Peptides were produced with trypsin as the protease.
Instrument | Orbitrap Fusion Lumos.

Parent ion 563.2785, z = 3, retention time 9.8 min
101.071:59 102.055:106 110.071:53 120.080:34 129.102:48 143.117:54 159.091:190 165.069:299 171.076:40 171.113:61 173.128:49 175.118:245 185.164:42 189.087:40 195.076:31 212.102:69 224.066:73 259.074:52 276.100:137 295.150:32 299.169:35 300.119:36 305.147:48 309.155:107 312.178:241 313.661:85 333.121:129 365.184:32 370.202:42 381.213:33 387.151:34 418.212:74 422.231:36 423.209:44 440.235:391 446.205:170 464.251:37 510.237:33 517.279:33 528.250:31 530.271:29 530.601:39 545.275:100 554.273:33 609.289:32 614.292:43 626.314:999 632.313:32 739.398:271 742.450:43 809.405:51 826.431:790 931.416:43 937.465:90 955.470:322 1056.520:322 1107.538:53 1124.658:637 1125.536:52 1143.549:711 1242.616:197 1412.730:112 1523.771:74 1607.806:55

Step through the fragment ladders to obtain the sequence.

Since the precursor at m/z 563.2785 has charge 3+, its neutral mass is 1686.814 Da.

Reading from the C-terminal end, the y series starts at water plus a proton (19.018):
y1 175.118: +156.100 = R
y2 312.178: +137.060 = H
y3 440.235: +128.057 = Q
y4 626.314: +186.079 = W
y5 739.398: +113.084 = L/I
y6 826.431: +87.033 = S
y7 955.470: +129.039 = E
y8 1056.520: +101.050 = T
y9 1143.549: +87.029 = S
y10 1242.616: +99.067 = V
y12 1412.730: +170.114 = a gap, perhaps A + V, or G + L/I
End of the y ladder to MH+: 275.09 = a gap, perhaps M(+15.99) + Q

b series | from N-terminus | start H+ (1.007):
b2 276.100: +275.093 = a gap, perhaps M(+15.99) + Q
b3 333.121: +57.021 = G
b4 446.205: +113.084 = L/I
b5 545.275: +99.070 = V

Together the steps give [275.093]GLVSTESLWQHR, with each open stretch written as its mass. L is written for L/I.

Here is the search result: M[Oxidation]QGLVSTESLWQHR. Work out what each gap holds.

M[Oxidation]Q weighs 275.094, for the gap of 275.093.
Calculated mass 1686.815 Da; observed 1686.814 Da.

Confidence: 99%
Marked peaks: 101.071 = Imm-Q, 102.055 = Imm-E, 110.071 = Imm-H, 143.117 = int GL-CO, 159.091 = Imm-W, 171.076 = int ST-H2O, 171.113 = int GL, 175.118 = y1, 189.087 = int ST, 212.102 = b2-CH4SO, 259.074 = b2-NH3, 276.100 = b2, 295.150 = y2-NH3, 299.169 = int QGL, 305.147 = y4-NH3^2, 312.178 = y2, 313.661 = y4^2, 333.121 = b3, 370.202 = y5^2, 418.212 = a4, 423.209 = y3-NH3, 440.235 = y3, 446.205 = b4, 517.279 = a5, 528.250 = b5-NH3, 545.275 = b5, 609.289 = y4-NH3, 614.292 = b6-H2O, 626.314 = y4, 739.398 = y5, 809.405 = y6-NH3, 826.431 = y6, 931.416 = b9-H2O, 937.465 = y7-H2O, 955.470 = y7, 1056.520 = y8, 1125.536 = y9-H2O, 1143.549 = y9, 1242.616 = y10, 1412.730 = y12